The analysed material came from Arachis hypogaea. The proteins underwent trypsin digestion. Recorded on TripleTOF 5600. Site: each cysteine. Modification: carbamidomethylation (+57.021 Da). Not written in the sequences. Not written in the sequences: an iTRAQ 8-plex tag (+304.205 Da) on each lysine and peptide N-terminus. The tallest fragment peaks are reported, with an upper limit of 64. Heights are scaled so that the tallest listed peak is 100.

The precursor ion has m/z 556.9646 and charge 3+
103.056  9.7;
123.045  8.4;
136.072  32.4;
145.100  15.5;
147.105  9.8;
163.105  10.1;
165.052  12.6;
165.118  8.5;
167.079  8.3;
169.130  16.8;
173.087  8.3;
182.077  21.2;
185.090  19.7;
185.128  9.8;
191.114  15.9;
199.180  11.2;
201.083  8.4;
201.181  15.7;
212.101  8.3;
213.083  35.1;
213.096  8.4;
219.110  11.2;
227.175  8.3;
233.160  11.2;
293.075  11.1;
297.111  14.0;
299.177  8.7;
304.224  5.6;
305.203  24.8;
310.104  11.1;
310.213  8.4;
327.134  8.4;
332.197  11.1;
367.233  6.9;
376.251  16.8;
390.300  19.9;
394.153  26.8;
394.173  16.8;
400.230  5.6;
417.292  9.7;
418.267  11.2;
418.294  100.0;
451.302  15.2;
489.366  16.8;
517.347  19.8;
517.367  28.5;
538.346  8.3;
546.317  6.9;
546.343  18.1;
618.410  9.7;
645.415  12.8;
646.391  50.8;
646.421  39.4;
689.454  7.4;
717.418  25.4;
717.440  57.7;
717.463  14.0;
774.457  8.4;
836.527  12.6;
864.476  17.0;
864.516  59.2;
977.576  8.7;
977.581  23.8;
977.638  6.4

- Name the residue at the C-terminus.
  Tyrosine, symbol Y.

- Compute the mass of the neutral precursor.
  It is 1667.872 Da, since (m/z − 1.00728) × 3 gives that value.

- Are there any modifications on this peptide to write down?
  None.

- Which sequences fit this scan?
  LVEAFLLANPDY
Chance of being right: 99%
Runners-up: none in contention

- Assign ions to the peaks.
  182.077 [y1] | 297.111 [y2] | 394.153 [y3] | 418.294 [b1] | 517.367 [b2] | 646.421 [b3] | 717.440 [b4] | 864.516 [b5] | 977.581 [b6] | 390.300 [a1] | 489.366 [a2] | 618.410 [a3] | 689.454 [a4] | 332.197 [int(AFL)]